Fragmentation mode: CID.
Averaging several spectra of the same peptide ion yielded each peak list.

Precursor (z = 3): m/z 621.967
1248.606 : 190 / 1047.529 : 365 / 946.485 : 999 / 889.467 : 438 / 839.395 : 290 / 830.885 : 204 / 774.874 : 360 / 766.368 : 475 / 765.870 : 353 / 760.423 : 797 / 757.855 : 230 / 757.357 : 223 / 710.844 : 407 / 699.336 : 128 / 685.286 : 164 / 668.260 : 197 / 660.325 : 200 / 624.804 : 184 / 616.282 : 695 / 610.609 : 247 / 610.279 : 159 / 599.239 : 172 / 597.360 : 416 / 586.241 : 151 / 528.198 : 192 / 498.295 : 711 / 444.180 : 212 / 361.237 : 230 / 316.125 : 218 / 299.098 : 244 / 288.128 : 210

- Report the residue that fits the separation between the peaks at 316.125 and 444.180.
  The gap is 128.055, which matches glutamine (Q), residue mass 128.059.

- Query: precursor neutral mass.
  It is 1862.879 Da, since (m/z − 1.00728) × 3 gives that value.

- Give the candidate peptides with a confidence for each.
  WEQTASNTGEYVHLTK
Certainty: 0.99

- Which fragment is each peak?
  361.237  y3
498.295  y4
597.360  y5
760.423  y6
889.467  y7
946.485  y8
1047.529  y9
1248.606  y11
624.804  y11^2
660.325  y12^2
710.844  y13^2
774.874  y14^2
839.395  y15^2
316.125  b2
444.180  b3
765.870  y14-H2O^2
766.368  y14-NH3^2
830.885  y15-NH3^2
528.198  b4-NH3
599.239  b5-NH3
685.286  b6-H2O
288.128  a2

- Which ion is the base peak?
  The signal at m/z 946.485 is annotated y8: the last 8 residues (GEYVHLTK), charge 1+.

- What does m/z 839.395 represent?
  At m/z 839.395 the ion is y15^2, which denotes the last 15 residues (EQTASNTGEYVHLTK), charge 2+.

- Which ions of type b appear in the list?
  b2 and b3.

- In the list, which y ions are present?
  y3, y4, y5, y6, y7, y8, y9, y11, y12, y13, y14 and y15.